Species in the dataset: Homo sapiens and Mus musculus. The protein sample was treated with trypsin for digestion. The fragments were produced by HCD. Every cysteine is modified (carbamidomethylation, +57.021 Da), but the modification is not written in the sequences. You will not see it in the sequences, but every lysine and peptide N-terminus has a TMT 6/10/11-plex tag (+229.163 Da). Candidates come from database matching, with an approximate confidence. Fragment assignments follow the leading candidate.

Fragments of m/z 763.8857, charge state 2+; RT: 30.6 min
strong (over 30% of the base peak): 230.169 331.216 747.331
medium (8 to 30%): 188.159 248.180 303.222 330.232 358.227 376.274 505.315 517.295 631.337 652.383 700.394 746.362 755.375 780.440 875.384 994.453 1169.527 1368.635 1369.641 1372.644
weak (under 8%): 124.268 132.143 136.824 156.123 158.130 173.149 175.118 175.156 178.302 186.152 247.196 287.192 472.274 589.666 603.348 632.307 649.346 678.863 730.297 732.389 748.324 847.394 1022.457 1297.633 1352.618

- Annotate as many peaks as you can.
  376.274 y1, 505.315 y2, 652.383 y3, 780.440 y4, 1169.527 y7, 358.227 b1, 472.274 b2, 632.307 b3, 747.331 b4, 875.384 b5, 1022.457 b6, 730.297 b4-NH3, 330.232 a1, 847.394 a5, 994.453 a6, 755.375 parent-NH3++, 230.169 cleaved tag

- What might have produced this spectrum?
  QNCDQFEK (99%)

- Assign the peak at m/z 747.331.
  Ion b4 is the peak at m/z 747.331: the first 4 residues (QNCD), charge 1+.

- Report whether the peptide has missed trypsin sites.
  The peptide contains none.

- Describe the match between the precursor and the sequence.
  The theoretical m/z is 763.8873, which gives an error of -2.1 ppm.